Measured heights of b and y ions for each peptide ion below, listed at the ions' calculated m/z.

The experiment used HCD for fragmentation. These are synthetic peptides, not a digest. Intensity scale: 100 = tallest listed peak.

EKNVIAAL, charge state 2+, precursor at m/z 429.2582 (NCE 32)
132.102: 100 (y1);
203.139: 53 (y2);
258.145: 11 (b2);
274.176: 4 (y3);
372.188: 8 (b3);
471.256: 13 (b4);
584.340: 5 (b5);
655.377: 12 (b6);
726.414: 6 (b7)

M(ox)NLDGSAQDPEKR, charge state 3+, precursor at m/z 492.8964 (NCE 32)
152.111: 2 (y2^2+);
175.119: 14 (y1);
262.086: 30 (b2);
265.158: 42 (y4^2+);
303.214: 29 (y2);
322.672: 5 (y5^2+);
375.170: 15 (b3);
386.701: 6 (y6^2+);
422.220: 17 (y7^2+);
432.257: 6 (y3);
465.736: 13 (y8^2+);
490.197: 3 (b4);
494.246: 52 (y9^2+);
529.309: 100 (y4);
547.218: 1 (b5);
551.760: 63 (y10^2+);
608.302: 20 (y11^2+);
634.250: 2 (b6);
644.336: 28 (y5);
665.323: 6 (y12^2+);
705.287: 2 (b7);
772.395: 19 (y6);
843.432: 9 (y7);
930.464: 3 (y8);
987.485: 5 (y9);
1102.512: 5 (y10)

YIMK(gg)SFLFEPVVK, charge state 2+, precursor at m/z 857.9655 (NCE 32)
147.113: 13 (y1);
246.181: 24 (y2);
277.155: 46 (b2);
408.195: 5 (b3);
442.302: 85 (y4);
571.345: 21 (y5);
650.333: 10 (b4);
654.372: 10 (y10^2+);
718.413: 33 (y6);
719.892: 19 (y11^2+);
831.497: 31 (y7);
884.433: 4 (b6);
978.566: 39 (y8);
1065.598: 100 (y9);
1273.629: 6 (b9);
1307.736: 32 (y10);
1438.776: 29 (y11)

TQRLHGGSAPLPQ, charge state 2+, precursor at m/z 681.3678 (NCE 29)
147.076: 8 (y1);
244.129: 100 (y2);
357.213: 1 (y3);
386.215: 1 (b3);
419.220: 2 (b8^2+);
454.266: 6 (y4);
454.738: 13 (b9^2+);
499.299: 1 (b4);
503.265: 6 (b10^2+);
559.807: 13 (b11^2+);
608.333: 3 (b12^2+);
636.358: 4 (b5);
693.379: 1 (b6);
837.433: 2 (b8);
908.470: 12 (b9);
1118.607: 46 (b11)

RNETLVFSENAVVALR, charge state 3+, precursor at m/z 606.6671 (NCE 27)
175.119: 12 (y1);
288.203: 9 (y2);
307.666: 3 (b5^2+);
357.201: 9 (b6^2+);
359.240: 28 (y3);
400.194: 2 (b3);
430.735: 8 (b7^2+);
458.309: 64 (y4);
474.251: 5 (b8^2+);
501.242: 6 (b4);
538.772: 2 (b9^2+);
553.304: 7 (y10^2+);
557.377: 65 (y5);
595.794: 9 (b10^2+);
614.326: 48 (b5);
628.414: 26 (y6);
631.312: 58 (b11^2+);
680.846: 4 (b12^2+);
713.394: 100 (b6);
730.381: 2 (b13^2+);
742.457: 40 (y7);
860.462: 40 (b7);
871.500: 12 (y8);
947.495: 11 (b8);
958.532: 19 (y9);
1076.537: 11 (b9);
1105.600: 13 (y10);
1261.617: 5 (b11)

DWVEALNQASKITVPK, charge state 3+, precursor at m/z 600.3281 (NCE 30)
147.113: 17 (y1);
244.166: 100 (y2);
302.114: 97 (b2);
343.234: 14 (y3);
401.182: 8 (b3);
444.282: 19 (y4);
543.319: 7 (y10^2+);
557.366: 13 (y5);
599.861: 14 (y11^2+);
635.380: 11 (y12^2+);
699.901: 19 (y13^2+);
749.435: 22 (y14^2+);
842.475: 7 (y15^2+);
1085.631: 21 (y10)

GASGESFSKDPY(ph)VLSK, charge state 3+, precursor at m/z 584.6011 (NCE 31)
129.066: 30 (b2);
147.113: 11 (y1);
216.098: 8 (b3);
234.145: 25 (y2);
347.229: 12 (y3);
393.694: 24 (y6^2+);
402.162: 1 (b5);
446.297: 5 (y4);
451.207: 4 (y7^2+);
515.254: 6 (y8^2+);
558.770: 16 (y9^2+);
632.305: 16 (y10^2+);
675.821: 52 (y11^2+);
689.327: 4 (y5);
740.342: 11 (y12^2+);
768.853: 43 (y13^2+);
786.380: 52 (y6);
812.369: 100 (y14^2+);
901.407: 23 (y7);
966.416: 1 (b10);
1029.502: 6 (y8);
1116.534: 9 (y9);
1263.602: 2 (y10);
1350.634: 1 (y11)

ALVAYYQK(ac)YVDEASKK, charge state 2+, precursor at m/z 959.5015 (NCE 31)
147.113: 5 (y1);
185.128: 79 (b2);
275.208: 7 (y2);
284.197: 100 (b3);
355.234: 53 (b4);
362.240: 14 (y3);
433.277: 15 (y4);
518.297: 18 (b5);
562.320: 42 (y5);
619.325: 7 (y10^2+);
677.346: 44 (y6);
681.361: 6 (b6);
700.856: 15 (y11^2+);
776.415: 30 (y7);
782.388: 14 (y12^2+);
817.907: 13 (y13^2+);
867.441: 6 (y14^2+);
939.478: 62 (y8);
979.525: 5 (b8);
1109.584: 63 (y9);
1237.642: 29 (y10);
1400.706: 56 (y11);
1563.769: 30 (y12);
1634.806: 27 (y13)